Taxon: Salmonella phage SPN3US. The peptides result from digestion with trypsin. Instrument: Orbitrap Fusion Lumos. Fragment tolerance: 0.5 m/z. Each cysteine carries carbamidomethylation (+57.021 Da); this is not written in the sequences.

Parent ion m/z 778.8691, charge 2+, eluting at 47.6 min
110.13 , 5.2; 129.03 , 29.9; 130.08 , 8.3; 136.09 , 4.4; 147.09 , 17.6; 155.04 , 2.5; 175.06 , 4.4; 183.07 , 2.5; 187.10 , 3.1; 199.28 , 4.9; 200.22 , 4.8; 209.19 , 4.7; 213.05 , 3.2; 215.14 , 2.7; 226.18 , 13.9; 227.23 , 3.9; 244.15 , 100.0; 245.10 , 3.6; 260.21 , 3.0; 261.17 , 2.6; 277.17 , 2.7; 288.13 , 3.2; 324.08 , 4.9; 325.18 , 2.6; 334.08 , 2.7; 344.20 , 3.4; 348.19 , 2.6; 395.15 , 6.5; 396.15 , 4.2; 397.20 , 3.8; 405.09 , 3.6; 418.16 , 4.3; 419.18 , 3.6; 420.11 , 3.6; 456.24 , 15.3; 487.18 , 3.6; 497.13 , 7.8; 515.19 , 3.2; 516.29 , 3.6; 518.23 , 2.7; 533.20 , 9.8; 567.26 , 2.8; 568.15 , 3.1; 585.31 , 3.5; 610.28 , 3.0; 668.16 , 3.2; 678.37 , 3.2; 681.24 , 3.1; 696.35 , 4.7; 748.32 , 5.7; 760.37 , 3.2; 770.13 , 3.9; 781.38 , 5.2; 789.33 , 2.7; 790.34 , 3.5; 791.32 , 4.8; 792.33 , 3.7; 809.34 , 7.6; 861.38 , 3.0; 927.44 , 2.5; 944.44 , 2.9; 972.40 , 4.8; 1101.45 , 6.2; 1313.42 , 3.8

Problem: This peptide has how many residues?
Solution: It contains 12 residues.

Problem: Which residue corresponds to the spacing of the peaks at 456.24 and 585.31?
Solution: A gap of 129.07 fits glutamate (E), residue mass 129.04.

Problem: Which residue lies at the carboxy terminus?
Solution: K = lysine.

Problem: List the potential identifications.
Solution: KAW[Dioxidation]DYLYEPDPK
Reliability: 0.90

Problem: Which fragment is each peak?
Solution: 244.15 is y2; 129.03 is y1-H2O; 147.09 is y1; 456.24 is y4; 226.18 is y2-H2O; 533.20 is b4; 809.34 is b6; 1101.45 is b8; 748.32 is y6; 781.38 is a6; 791.32 is b6-H2O; 972.40 is b7; 696.35 is b5; 136.09 is imm Y; 418.16 is b3; 1313.42 is b10; 516.29 is b4-NH3; 585.31 is y5; 515.19 is b4-H2O; 678.37 is b5-H2O; 568.15 is y5-NH3; 861.38 is y7; 944.44 is a7; 567.26 is y5-H2O; 183.07 is b2-NH3

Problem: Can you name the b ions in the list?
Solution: b3, b4, b5, b6, b7, b8 and b10.

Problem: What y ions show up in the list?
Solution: y1, y2, y4, y5, y6 and y7.

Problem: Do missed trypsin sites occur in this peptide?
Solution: 1 (after K1).

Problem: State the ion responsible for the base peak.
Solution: Ion y2 is the peak at m/z 244.15: the last 2 residues (PK), charge 1+.